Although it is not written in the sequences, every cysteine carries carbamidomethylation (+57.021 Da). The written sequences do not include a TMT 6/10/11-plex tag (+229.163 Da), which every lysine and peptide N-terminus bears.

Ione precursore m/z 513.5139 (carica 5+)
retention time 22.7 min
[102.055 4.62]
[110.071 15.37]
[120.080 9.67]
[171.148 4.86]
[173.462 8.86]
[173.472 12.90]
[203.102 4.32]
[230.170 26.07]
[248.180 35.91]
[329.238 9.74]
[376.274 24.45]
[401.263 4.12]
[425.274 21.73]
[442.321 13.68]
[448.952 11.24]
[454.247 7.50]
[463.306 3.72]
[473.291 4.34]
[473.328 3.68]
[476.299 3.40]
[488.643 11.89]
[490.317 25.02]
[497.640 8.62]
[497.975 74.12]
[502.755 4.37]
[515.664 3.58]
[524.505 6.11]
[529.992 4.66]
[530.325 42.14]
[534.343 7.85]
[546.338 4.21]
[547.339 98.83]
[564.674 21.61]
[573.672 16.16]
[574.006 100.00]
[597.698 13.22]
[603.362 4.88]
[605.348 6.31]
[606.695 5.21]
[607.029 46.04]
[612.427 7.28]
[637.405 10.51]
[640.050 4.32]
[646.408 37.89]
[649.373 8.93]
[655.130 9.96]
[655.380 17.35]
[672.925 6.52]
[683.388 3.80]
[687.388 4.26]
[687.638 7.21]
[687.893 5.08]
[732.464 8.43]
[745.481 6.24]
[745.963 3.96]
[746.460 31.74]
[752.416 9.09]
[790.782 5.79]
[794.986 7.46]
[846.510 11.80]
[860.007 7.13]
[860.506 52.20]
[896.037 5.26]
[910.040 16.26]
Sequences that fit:
- VKDKDAFPMVVVGNK: almost certain
PTMs: only the fixed ones
Monoisotopic mass: 2562.5379 Da
Protein: Ras-like protein (CTHT_0039070, G0S3W0)
Protein's organism: Chaetomium thermophilum
Stretches of unproven order: K2-D3, K4-D5
Fragment matches: 376.27 y1 | 490.32 y2 | 547.34 y3 | 646.41 y4 | 745.48 y5 | 329.24 b1 | 401.26 b3++ | 637.41 b5++ | 425.27 b5+++ | 672.93 b6++ | 448.95 b6+++ | 746.46 b7++ | 497.98 b7+++ | 794.99 b8++ | 530.33 b8+++ | 860.51 b9++ | 574.01 b9+++ | 910.04 b10++ | 607.03 b10+++ | 640.05 b11+++ | 473.29 y2-NH3 | 120.08 immonium F | 230.17 whole tag

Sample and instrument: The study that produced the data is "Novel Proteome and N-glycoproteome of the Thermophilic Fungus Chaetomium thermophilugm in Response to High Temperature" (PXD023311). The biological source of the sample is Thermochaetoides thermophila. Experimental condition: strain: CGMCC 3.17990; material: mycelium; medium: CCM medium; time: 3 days growth; temperature: 30, 50 and 55 °C mixed in one TMT set; fraction: 3. enzyme=trypsin. For these measurements the instrument was Q Exactive Plus and fragmentation was done by HCD.